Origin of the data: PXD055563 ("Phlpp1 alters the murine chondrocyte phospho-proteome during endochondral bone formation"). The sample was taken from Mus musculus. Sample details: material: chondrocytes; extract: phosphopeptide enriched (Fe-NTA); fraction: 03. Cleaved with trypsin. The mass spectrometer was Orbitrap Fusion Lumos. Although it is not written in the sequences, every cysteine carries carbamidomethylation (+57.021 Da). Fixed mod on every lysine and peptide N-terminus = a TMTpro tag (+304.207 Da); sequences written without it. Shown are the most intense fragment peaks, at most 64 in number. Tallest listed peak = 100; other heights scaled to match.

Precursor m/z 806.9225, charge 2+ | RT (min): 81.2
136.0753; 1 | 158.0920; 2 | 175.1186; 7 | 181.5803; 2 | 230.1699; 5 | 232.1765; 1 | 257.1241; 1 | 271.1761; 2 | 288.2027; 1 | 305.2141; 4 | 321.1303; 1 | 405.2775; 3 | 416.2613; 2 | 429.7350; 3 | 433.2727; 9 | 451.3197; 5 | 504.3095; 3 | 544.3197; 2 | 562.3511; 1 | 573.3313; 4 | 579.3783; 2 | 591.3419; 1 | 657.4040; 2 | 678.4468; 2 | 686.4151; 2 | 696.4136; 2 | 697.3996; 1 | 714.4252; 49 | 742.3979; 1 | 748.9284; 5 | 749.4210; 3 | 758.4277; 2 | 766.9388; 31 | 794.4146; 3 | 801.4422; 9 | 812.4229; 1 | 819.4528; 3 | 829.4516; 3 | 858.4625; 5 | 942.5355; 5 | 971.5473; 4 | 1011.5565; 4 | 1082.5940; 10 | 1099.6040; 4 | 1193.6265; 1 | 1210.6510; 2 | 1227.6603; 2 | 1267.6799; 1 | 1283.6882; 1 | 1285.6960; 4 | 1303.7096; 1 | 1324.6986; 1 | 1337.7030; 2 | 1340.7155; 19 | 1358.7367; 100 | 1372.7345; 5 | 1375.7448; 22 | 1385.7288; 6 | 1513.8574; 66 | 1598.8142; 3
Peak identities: 175.1186 -> y1 +R; 288.2027 -> y2 +L; 416.2613 -> y3 +Q; 544.3197 -> y4 +Q; 657.4040 -> y5 +L; 714.4252 -> y6 +G; 829.4516 -> y7 +D; 942.5355 -> y8 +L; 433.2727 -> b1 +Q; 504.3095 -> b2 +A; 158.0920 -> y1-NH3; 271.1761 -> y2-NH3; 697.3996 -> y6-NH3; 812.4229 -> y7-NH3; 1011.5565 -> y9-H3PO4; 1082.5940 -> y10-H3PO4; 573.3313 -> b3-H3PO4; 686.4151 -> b4-H3PO4; 801.4422 -> b5-H3PO4; 858.4625 -> b6-H3PO4; 971.5473 -> b7-H3PO4; 1099.6040 -> b8-H3PO4; 1227.6603 -> b9-H3PO4; 405.2775 -> a1; 305.2141 -> cleaved tag
Best hit: QAS[+79.9663]LDGLQQLR
How sure: 99%
Alternative assignments: none
Calculated mass: 1611.8306 Da
Precursor error: -0.1 ppm
Bonds covered: 10 of 10
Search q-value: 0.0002
Source protein: TBC1 domain family member 25 (Tbc1d25, A1A5B6)
Protein positions: 558-568
Neutral mass: 1611.830 Da
Order not fixed by the main ion series: none